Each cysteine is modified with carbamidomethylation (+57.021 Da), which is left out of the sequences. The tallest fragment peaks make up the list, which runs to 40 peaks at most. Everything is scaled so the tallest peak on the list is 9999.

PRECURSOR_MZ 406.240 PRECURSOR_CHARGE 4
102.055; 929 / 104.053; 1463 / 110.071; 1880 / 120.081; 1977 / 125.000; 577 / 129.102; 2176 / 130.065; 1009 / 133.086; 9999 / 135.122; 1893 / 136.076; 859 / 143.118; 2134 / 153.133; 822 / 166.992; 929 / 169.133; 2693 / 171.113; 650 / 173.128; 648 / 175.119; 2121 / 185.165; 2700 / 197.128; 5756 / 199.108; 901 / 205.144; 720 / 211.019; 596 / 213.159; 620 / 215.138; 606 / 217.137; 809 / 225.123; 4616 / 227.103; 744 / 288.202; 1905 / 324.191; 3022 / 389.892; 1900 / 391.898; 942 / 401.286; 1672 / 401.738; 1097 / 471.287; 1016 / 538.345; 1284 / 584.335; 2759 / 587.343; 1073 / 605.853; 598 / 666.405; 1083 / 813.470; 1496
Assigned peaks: y1 +R = 175.12; y2 +L = 288.20; y3 +I = 401.29; y4 +H = 538.35; y5 +Q = 666.41; y6 +F = 813.47; y7^2+ +K = 471.29; y9^2+ +PE = 584.34; y9^3+ = 389.89; b2-H2O = 225.12; b3-H2O = 324.19; a1 = 102.06; a2 = 215.14; prec-H2O^4+ = 401.74; int LV-CO = 185.17; int PE-CO = 199.11; int LV = 213.16; int PE = 227.10; immonium H = 110.07; immonium F = 120.08
ID: (+42.01)-SLVIPEKFQHILR
Confidence: 99%
Chemical formula: C76H124N20O19
Theoretical neutral mass: 1620.9352 Da
Backbone bonds with an ion: 8 of 12
From protein: Small ribosomal subunit protein uS13 (RPS18, P62269)
Protein positions: 2-14
Taxon: Homo sapiens
Measured neutral mass: 1620.931 Da
Residues the ladder does not order: S1-I4, P5-E6

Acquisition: The sample under study is from Homo sapiens. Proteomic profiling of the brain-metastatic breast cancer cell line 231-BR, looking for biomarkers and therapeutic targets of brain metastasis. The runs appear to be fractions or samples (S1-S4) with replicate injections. Protein cleavage by trypsin. Fragmentation | HCD.